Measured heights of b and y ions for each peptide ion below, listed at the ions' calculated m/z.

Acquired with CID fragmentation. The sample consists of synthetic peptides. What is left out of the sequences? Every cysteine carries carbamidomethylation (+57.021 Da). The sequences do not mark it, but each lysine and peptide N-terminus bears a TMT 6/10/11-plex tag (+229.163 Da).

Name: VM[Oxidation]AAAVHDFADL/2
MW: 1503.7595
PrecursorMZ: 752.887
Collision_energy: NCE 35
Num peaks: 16
329.239 1 b1
463.260 8 b7 2+
520.773 46 b8 2+
580.261 13 y5
594.308 38 b9 2+
618.348 3 b4
629.826 42 b10 2+
687.340 100 b11 2+
689.385 11 b5
717.320 11 y6
788.454 25 b6
816.389 2 y7
887.426 1 y8
925.513 7 b7
1040.540 3 b8
1176.535 1 y11

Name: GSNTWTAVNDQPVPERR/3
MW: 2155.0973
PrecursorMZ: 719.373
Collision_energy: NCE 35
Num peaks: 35
230.635 3 y3 2+
279.161 9 y4 2+
328.696 4 y5 2+
331.220 34 y2
374.224 3 b2
377.222 10 y6 2+
441.251 100 y7 2+
460.263 1 y3
488.267 4 b3
498.765 6 y8 2+
555.786 3 y9 2+
557.315 15 y4
589.314 13 b4
605.320 3 y10 2+
640.839 6 y11 2+
656.384 7 y5
691.363 9 y12 2+
753.437 9 y6
775.394 16 b5
784.402 3 y13 2+
834.926 3 y14 2+
876.441 16 b6
881.495 7 y7
891.948 3 y15 2+
935.464 4 y16 2+
947.478 22 b7
991.500 40 b16 2+
996.522 1 y8
1046.547 24 b8
1110.565 1 y9
1160.590 6 b9
1275.617 99 b10
1403.675 16 b11
1599.797 4 b13
1825.892 3 b15

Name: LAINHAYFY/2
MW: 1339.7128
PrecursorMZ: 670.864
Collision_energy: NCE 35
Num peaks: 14
329.150 3 y2
389.742 26 b5 2+
425.261 65 b6 2+
492.213 3 y3
506.793 100 b7 2+
527.375 3 b3
563.250 1 y4
580.327 56 b8 2+
641.418 11 b4
700.309 1 y5
778.477 8 b5
814.352 1 y6
849.514 15 b6
1012.578 4 b7

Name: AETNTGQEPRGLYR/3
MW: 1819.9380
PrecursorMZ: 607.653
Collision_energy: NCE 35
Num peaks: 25
175.119 3 y1
254.648 1 y4 2+
301.207 5 b1
332.698 2 y5 2+
338.182 4 y2
381.224 100 y6 2+
430.250 13 b2
451.266 1 y3
508.288 14 y4
509.775 4 y8 2+
531.298 8 b3
538.286 3 y9 2+
588.810 8 y10 2+
645.341 17 b4
657.336 8 b10 2+
685.847 4 b11 2+
696.355 27 y12 2+
742.389 19 b12 2+
746.388 12 b5
760.876 8 y13 2+
761.442 17 y6
803.410 11 b6
823.920 64 b13 2+
931.468 9 b7
1060.511 33 b8

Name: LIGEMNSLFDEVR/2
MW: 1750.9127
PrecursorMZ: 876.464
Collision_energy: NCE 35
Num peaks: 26
274.187 30 y2
343.254 57 b1
403.230 52 y3
456.338 41 b2
513.360 16 b3
518.257 8 y4
555.766 2 y9 2+
642.402 55 b4
648.798 5 y11 2+
665.325 15 y5
705.340 1 y12 2+
773.443 26 b5
778.409 9 y6
865.441 9 y7
887.486 18 b6
974.518 24 b7
979.484 23 y8
1087.602 31 b8
1110.525 49 y9
1234.670 20 b9
1239.567 15 y10
1296.589 100 y11
1349.697 85 b10
1409.673 92 y12
1478.740 54 b11
1577.808 21 b12

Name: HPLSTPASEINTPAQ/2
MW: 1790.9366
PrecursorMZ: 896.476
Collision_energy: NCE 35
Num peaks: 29
315.166 51 y3
367.229 18 b1
416.214 16 y4
467.271 3 b7 2+
510.787 1 b8 2+
530.257 9 y5
575.309 29 b9 2+
577.366 13 b3
631.851 29 b10 2+
643.341 6 y6
664.398 10 b4
688.872 55 b11 2+
739.396 82 b12 2+
765.446 62 b5
772.384 3 y7
787.922 13 b13 2+
823.441 100 b14 2+
859.416 4 y8
933.536 19 b7
1020.568 9 b8
1027.505 31 y10
1128.553 5 y11
1149.610 30 b9
1215.585 3 y12
1262.694 76 b10
1376.737 36 b11
1425.722 13 y14
1477.785 98 b12
1645.875 1 b14

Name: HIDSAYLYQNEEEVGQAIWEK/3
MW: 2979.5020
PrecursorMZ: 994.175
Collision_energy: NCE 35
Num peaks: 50
376.276 13 y1
377.208 3 b5 2+
458.740 2 b6 2+
502.292 2 y6 2+
505.318 14 y2
515.282 2 b7 2+
530.803 1 y7 2+
580.337 3 y8 2+
595.340 4 b3
596.814 2 b8 2+
660.843 2 b9 2+
682.372 1 b4
691.398 64 y3
709.380 2 y10 2+
717.864 4 b10 2+
753.409 5 b5
773.901 2 y11 2+
782.386 13 b11 2+
804.482 34 y4
830.923 3 y12 2+
846.907 9 b12 2+
875.519 29 y5
894.952 2 y13 2+
911.428 70 b13 2+
916.473 11 b6
960.962 59 b14 2+
976.484 3 y14 2+
1003.577 7 y6
1029.557 16 b7
1033.026 1 y15 2+
1053.503 44 b16 2+
1060.599 52 y7
1089.021 100 b17 2+
1114.557 1 y16 2+
1145.563 90 b18 2+
1150.076 1 y17 2+
1159.667 10 y8
1192.620 15 b8
1193.592 12 y18 2+
1238.603 29 b19 2+
1288.710 5 y9
1303.124 39 b20 2+
1320.679 9 b9
1417.752 3 y10
1434.721 2 b10
1546.795 1 y11
1563.764 2 b11
1692.807 1 b12
1821.849 1 b13
1920.918 1 b14

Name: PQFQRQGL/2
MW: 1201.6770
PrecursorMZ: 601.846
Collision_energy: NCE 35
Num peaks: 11
189.123 6 y2
317.182 6 y3
443.758 85 b5 2+
455.282 100 b2
473.283 26 y4
507.788 56 b6 2+
536.298 74 b7 2+
730.409 88 b4
748.410 50 y6
876.469 12 y7
886.510 18 b5

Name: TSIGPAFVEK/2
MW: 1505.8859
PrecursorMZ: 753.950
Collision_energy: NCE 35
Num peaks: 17
331.218 14 b1
376.276 27 y1
418.250 34 b2
505.318 27 y2
531.334 33 b3
588.355 37 b4
604.387 22 y3
685.408 3 b5
756.445 5 b6
822.492 6 y5
903.514 21 b7
919.545 57 y6
976.567 100 y7
1002.582 18 b8
1089.651 18 y8
1131.625 26 b9
1176.683 27 y9

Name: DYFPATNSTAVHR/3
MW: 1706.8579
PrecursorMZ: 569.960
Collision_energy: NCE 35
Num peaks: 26
175.119 6 y1
241.645 1 y4 2+
292.169 5 y5 2+
312.178 17 y2
335.685 8 y6 2+
345.197 3 b1
392.707 15 y7 2+
411.246 27 y3
443.230 34 y8 2+
478.749 6 y9 2+
482.283 35 y4
508.260 11 b2
527.275 31 y10 2+
583.331 34 y5
600.810 3 y11 2+
655.329 100 b3
670.363 31 y6
752.382 3 b4
767.380 34 b12 2+
784.406 31 y7
823.419 46 b5
885.454 13 y8
924.466 15 b6
956.491 6 y9
1038.509 5 b7
1053.544 1 y10

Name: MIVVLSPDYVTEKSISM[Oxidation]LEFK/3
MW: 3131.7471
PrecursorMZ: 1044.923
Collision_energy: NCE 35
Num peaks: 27
361.211 33 b1
376.276 50 y1
474.295 50 b2
523.344 33 y2
573.363 67 b3
672.432 83 b4
765.471 17 y4
778.960 33 y9 2+
785.516 83 b5
872.548 67 b6
894.005 17 y11 2+
967.557 17 b13 2+
969.600 33 b7
999.538 50 y6
1011.073 50 b14 2+
1025.071 100 y13 2+
1067.615 17 b15 2+
1082.584 17 y14 2+
1084.627 33 b8
1131.111 83 y15 2+
1174.627 100 y16 2+
1199.654 50 y8
1231.169 33 y17 2+
1280.703 67 y18 2+
1330.237 67 y19 2+
1379.247 17 b20 2+
1386.779 67 y20 2+

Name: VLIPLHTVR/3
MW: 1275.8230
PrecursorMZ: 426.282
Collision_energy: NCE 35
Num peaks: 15
175.119 3 y1
256.651 46 y4 2+
274.187 4 y2
329.239 3 b1
361.719 76 y6 2+
375.235 39 y3
418.261 2 y7 2+
442.323 34 b2
451.805 19 b6 2+
502.329 5 b7 2+
512.294 62 y4
555.407 100 b3
625.378 12 y5
722.431 19 y6
765.544 27 b5

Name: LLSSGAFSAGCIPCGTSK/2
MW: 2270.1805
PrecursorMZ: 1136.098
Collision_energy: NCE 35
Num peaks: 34
343.254 3 b1
376.276 3 y1
456.338 9 b2
463.308 3 y2
543.370 7 b3
564.355 3 y3
621.377 5 y4
630.402 5 b4
687.424 8 b5
757.371 1 y12 2+
758.461 16 b6
781.408 2 y5
878.460 100 y6
905.529 15 b7
964.974 2 y17 2+
991.544 10 y7
992.561 16 b8
1063.599 11 b9
1120.620 5 b10
1151.575 3 y8
1208.596 21 y9
1279.634 11 y10
1280.651 27 b11
1366.666 17 y11
1393.735 43 b12
1513.734 14 y12
1584.771 3 y13
1641.793 7 y14
1650.818 2 b14
1728.825 8 y15
1808.887 2 b16
1815.857 7 y16
1895.919 3 b17
1928.941 4 y17